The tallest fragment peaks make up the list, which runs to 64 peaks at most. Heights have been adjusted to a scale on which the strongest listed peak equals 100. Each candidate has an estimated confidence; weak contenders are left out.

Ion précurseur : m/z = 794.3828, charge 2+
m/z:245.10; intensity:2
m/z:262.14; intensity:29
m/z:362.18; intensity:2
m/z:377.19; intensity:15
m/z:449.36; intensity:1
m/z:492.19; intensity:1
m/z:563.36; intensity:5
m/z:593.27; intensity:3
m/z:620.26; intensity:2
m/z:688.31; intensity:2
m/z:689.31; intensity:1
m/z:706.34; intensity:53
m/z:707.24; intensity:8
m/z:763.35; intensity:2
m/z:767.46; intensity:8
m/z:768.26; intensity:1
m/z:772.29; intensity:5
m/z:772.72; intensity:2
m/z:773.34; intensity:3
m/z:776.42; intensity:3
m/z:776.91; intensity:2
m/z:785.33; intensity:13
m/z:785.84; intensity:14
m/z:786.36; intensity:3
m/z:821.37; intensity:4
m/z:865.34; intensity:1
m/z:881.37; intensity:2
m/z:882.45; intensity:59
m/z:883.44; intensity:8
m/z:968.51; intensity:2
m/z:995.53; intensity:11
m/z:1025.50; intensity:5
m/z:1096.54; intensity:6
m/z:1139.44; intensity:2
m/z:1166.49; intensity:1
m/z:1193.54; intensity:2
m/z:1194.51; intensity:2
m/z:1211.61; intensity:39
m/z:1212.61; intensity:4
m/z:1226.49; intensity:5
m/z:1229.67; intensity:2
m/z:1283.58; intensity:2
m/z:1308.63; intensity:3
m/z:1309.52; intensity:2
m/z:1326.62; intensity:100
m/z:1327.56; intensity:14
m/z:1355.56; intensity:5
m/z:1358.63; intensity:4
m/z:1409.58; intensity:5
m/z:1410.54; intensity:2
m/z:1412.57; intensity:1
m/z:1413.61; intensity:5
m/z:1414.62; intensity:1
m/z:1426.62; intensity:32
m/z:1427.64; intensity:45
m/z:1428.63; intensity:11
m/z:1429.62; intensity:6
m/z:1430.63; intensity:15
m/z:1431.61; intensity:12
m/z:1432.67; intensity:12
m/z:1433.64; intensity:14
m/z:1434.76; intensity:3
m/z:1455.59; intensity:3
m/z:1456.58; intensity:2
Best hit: (tmtpro)-GSNGFDLTDDSR (prob. 99%)
Modified residues: a TMTpro tag on the N-terminus
Calculated mass: 1586.7497 Da
Precursor error: +0.8 ppm
Bond coverage: 11 of 11
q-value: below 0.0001
From protein: Neutral metalloproteinase (KY5_5585c, A0A291QGM5)
Position in protein: 236-247
Organism: Streptomyces formicae
Labelled peaks:
245.10: y2-NH3
262.14: y2
377.19: y3
492.19: y4
563.36: b3
593.27: y5
620.26: b4
688.31: y6-H2O
706.34: y6
707.24: y6 isotope
767.46: b5
768.26: b5 isotope
785.33: parent-H2O^2+
821.37: y7
882.45: b6
883.44: b6 isotope
995.53: b7
1025.50: y9
1096.54: b8
1139.44: y10
1193.54: b9-H2O
1211.61: b9
1212.61: b9 isotope
1226.49: y11
1308.63: b10-H2O
1326.62: b10
1327.56: b10 isotope
1413.61: b11
1414.62: b11 isotope

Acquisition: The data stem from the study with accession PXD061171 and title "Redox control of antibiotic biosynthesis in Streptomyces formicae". The sample analysed here came from Streptomyces formicae. Sample details: material: whole-cell biomass; medium: SFM agar; time: 5 days growth. Proteins were subjected to digestion with trypsin. Setup: Orbitrap Eclipse, CID. Fragment m/z values are accurate only to about 0.5.